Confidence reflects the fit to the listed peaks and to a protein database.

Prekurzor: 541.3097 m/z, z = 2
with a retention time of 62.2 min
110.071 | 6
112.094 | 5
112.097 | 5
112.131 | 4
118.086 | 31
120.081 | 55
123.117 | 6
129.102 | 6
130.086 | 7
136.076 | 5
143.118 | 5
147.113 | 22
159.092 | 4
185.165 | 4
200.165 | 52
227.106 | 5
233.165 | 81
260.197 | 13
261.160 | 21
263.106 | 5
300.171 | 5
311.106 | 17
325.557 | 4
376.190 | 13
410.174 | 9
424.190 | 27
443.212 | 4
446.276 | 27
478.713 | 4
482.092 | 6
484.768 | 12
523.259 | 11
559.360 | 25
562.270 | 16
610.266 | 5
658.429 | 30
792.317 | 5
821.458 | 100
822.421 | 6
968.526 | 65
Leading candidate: LFM(diox)VLWLK (high)
Modifications: dioxidation on M3; Molecular formula: C54H84N10O11S; Matched intensity: 79%; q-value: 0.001; Protein match: Chloride intracellular channel protein 1 (CLIC1, O00299); Residues: 30-37; Species: Homo sapiens; Order not fixed by the main ion series: none
Interpreted peaks:
mz,ion
120.081,imm F
129.102,y1-H2O
130.086,y1-NH3
147.113,y1
159.092,imm W
233.165,a2
260.197,y2
261.160,b2
263.106,int. M(diox)V
300.171,int. LW
311.106,int. FM(diox)
376.190,int. M(diox)VL
410.174,int. FM(diox)V
424.190,b3
446.276,y3
484.768,y7++
523.259,b4
559.360,y4
562.270,int. M(diox)VLW
658.429,y5
821.458,y6
822.421,b6
968.526,y7

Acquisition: Taxonomy: Homo sapiens. The study compares the proteomes of primary human blood monocyte-derived macrophages with the macrophage-like cell line models THP-1 and BLaER1. Cells were left untreated or stimulated with IFN-gamma or IL-4 for 6, 24 or 48 hours and analysed by label-free proteomics alongside metabolic assays. These runs are primary macrophages from one donor, IFN-gamma-stimulated or untreated at 48 hours. Digestion protease: trypsin. Setup: Orbitrap Exploris 480, HCD.